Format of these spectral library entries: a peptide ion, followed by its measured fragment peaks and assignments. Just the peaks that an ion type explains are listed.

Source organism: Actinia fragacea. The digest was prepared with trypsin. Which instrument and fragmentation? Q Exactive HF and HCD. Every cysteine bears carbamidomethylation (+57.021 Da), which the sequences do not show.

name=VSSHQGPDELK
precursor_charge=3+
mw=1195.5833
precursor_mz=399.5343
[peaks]
{102.055, 28} [imm. E]
{110.071, 100} [imm. H]
{129.102, 72} [y1-18]
{130.086, 28} [y1-17]
{147.112, 62} [y1]
{159.112, 19} [a2]
{187.107, 10} [b2]
{260.196, 41} [y2]
{294.119, 16} [SSH-18 internal]
{312.129, 25} [SSH internal]
{342.129, 8} [PDE internal]
{371.228, 13} [y3-18]
{389.238, 14} [y3]
{440.188, 14} [SSHQ internal]
{462.230, 35} [y8(2+)]
{505.746, 13} [y9(2+)]
{540.257, 10} [y10-18(2+)]
{540.753, 11} [y10-17(2+)]
{549.262, 42} [y10(2+)]
{601.315, 12} [y5]
{658.338, 60} [y6]
{768.384, 12} [y7-18]
{769.369, 35} [y7-17]
{786.393, 12} [y7]
END
Probability correct: 0.99

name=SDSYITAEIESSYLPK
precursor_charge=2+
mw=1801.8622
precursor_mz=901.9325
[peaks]
{129.102, 10} [y1-18]
{136.075, 18} [imm. Y]
{147.112, 7} [y1]
{189.086, 13} [ES-28 internal]
{217.081, 42} [ES internal]
{223.107, 17} [SY-28 internal]
{226.154, 9} [y2-18]
{243.133, 4} [EI internal]
{244.164, 56} [y2]
{251.101, 23} [SY internal]
{286.102, 40} [ESS-18 internal]
{302.133, 6} [TAE internal]
{304.112, 34} [ESS internal]
{357.247, 17} [y3]
{451.217, 7} [SSYL internal]
{467.176, 17} [ESSY internal]
{520.310, 8} [y4]
{538.247, 8} [a5]
{548.232, 13} [b5-18]
{566.241, 7} [b5]
{607.342, 6} [y5]
{649.280, 5} [b6-18]
{667.288, 6} [b6]
{694.371, 18} [y6]
{720.317, 5} [b7-18]
{823.414, 23} [y7]
{867.365, 6} [b8]
{893.413, 5} [p-17(2+)]
{936.498, 32} [y8]
{1065.538, 38} [y9]
{1136.578, 48} [y10]
{1219.624, 4} [y11-18]
{1237.625, 100} [y11]
END
Probability correct: 0.99